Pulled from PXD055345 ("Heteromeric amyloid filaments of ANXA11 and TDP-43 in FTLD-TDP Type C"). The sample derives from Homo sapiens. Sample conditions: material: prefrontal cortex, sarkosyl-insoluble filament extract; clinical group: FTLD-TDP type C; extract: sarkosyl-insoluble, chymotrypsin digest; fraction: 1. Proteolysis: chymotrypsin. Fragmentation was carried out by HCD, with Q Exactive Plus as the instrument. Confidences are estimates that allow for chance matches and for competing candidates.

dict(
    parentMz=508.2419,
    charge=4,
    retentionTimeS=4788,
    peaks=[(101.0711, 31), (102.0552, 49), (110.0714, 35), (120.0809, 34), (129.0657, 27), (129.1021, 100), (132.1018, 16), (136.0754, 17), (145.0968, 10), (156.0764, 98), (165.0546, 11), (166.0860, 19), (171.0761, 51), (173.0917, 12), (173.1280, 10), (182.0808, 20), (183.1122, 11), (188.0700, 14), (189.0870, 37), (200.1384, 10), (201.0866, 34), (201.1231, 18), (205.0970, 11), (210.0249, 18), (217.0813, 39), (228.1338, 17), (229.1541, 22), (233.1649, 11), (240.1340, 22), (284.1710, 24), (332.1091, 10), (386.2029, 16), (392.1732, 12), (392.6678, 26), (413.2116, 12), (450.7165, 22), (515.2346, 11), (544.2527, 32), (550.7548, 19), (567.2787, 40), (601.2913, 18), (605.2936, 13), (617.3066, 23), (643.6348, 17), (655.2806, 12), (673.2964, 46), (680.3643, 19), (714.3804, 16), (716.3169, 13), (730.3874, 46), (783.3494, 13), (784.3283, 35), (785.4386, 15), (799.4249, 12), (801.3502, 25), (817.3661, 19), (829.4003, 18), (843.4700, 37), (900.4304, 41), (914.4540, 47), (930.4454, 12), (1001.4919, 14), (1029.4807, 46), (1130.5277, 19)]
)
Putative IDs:
- TDDLRESIAEVQEMEKH | very strong
Share of listed intensity explained: 53%; Cleavages seen: 14 of 16; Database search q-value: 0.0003; Source protein: IQ motif and SEC7 domain-containing protein 1 (IQSEC1, Q6DN90); Taxon: Homo sapiens; Precursor neutral mass: 2028.938 Da; Peptide ends: one end was not made by the enzyme; Order not shown by the fragments: L4-R5, E6-S7
Peak labels: imm Q 101.0711; imm E 102.0552; imm H 110.0714; y1+ 156.0764; internal AE-CO 173.0917; internal SI-CO 173.1280; internal SI-H2O 183.1122; a2+ 189.0870; internal VQ-CO 200.1384; internal AE 201.0866; internal SI 201.1231; b2+ 217.0813; internal VQ 228.1338; y2+ 284.1710; b3+ 332.1091; y6-H2O++ 392.1732; y6-NH3++ 392.6678; y3+ 413.2116; y7++ 450.7165; y8++ 515.2346; y4+ 544.2527; y9++ 550.7548; b5+ 601.2913; y15+++ 605.2936; y16+++ 643.6348; y5-H2O+ 655.2806; y5+ 673.2964; y6-H2O+ 783.3494; y6-NH3+ 784.3283; y6+ 801.3502; b7+ 817.3661; y7+ 900.4304; b8+ 930.4454; b9+ 1001.4919; b10+ 1130.5277